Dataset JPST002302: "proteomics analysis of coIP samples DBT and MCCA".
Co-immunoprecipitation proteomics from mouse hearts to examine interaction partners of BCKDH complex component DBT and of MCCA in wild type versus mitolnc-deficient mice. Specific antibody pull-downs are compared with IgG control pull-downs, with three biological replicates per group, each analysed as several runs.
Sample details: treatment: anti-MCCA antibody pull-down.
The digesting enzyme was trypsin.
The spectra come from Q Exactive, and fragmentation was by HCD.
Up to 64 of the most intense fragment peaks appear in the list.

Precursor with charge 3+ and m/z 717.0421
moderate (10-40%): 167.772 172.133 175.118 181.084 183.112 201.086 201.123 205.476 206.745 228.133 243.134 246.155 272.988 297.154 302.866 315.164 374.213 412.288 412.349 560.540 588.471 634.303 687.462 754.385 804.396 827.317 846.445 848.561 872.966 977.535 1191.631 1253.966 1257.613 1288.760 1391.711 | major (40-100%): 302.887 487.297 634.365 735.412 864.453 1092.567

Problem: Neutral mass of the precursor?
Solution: 2148.104 Da, the result of (m/z minus 1.00728) times 3.

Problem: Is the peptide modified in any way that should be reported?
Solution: Modifications to report: none.

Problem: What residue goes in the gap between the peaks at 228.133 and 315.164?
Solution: The spacing comes out at 87.031. That corresponds to serine (S), residue mass 87.032.

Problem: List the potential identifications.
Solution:
1) INSVSSGLAEVDLETFLQAR, firm

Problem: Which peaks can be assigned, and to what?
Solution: y1 (175.118) | int AE (201.086) | b2 (228.133) | int LE (243.134) | y2 (246.155) | b3-18 (297.154) | b3 (315.164) | y3 (374.213) | y4 (487.297) | y5 (634.365) | y6 (735.412) | y7-18 (846.445) | y7 (864.453) | y8 (977.535) | y9 (1092.567) | y10 (1191.631) | y12 (1391.711)

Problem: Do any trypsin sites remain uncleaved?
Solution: No.